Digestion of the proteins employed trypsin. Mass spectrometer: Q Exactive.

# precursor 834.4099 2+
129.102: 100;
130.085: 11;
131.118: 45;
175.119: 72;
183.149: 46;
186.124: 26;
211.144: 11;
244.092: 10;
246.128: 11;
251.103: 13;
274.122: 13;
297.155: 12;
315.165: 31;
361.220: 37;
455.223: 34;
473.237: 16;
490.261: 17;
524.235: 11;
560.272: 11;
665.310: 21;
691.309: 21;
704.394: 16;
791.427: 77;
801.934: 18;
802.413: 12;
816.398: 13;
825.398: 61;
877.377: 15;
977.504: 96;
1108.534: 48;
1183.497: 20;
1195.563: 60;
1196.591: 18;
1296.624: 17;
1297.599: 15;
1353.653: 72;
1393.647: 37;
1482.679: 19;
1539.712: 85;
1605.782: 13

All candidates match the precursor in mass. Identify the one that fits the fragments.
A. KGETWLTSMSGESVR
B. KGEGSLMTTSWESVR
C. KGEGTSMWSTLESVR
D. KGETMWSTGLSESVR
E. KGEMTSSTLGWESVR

Answer: C, KGEGTSMWSTLESVR.

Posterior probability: 0.99
Interpreted peaks:
977.50	y8
1539.71	y14
791.43	y7
175.12	y1
1353.65	y12
825.40	parent-H2O++
1195.56	y10
1108.53	y9
361.22	y3
455.22	b5-H2O
315.17	b3
186.12	b2
691.31	b7
1482.68	y13
490.26	y4
1296.62	y11
473.24	b5
704.39	y6
877.38	b8
297.16	b3-H2O
560.27	b6
524.24	b10-H2O++
244.09	internal GEG